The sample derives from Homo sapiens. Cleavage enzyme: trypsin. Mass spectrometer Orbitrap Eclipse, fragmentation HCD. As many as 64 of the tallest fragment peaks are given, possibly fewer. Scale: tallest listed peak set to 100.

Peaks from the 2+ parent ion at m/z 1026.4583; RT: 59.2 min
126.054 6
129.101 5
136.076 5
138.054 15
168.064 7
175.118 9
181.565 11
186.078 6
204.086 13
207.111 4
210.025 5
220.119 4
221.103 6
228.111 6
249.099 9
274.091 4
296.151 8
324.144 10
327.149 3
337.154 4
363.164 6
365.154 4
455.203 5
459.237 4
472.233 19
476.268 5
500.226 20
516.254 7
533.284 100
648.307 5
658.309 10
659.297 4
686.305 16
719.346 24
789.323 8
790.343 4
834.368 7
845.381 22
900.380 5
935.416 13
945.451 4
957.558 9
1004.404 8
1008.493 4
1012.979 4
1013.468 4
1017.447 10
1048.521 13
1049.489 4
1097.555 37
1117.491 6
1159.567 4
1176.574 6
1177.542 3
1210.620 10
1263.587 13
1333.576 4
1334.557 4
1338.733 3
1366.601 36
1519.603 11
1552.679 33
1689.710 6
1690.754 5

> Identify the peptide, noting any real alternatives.
YAQHWCSQLTDADGPFGR (confident, 99%)

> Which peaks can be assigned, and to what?
136.076: Y immonium
175.118: y1
207.111: a2
296.151: HW-CO internal
324.144: HW internal
363.164: b3
459.237: y4-NH3
472.233: a4
476.268: y4
500.226: b4
516.254: y5-NH3
533.284: y5
648.307: y6
658.309: a5
686.305: b5
719.346: y7
789.323: b6
834.368: y8
845.381: y15²⁺
935.416: y9
1004.404: b8
1017.447: prec-H2O²⁺
1048.521: y10
1117.491: b9
1176.574: y11
1263.587: y12
1333.576: b11
1366.601: y13
1519.603: b13
1552.679: y14
1689.710: y15

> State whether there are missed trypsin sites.
No.

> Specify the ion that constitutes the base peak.
For m/z 533.284, the assignment is y5: the last 5 residues (GPFGR), charge 1+.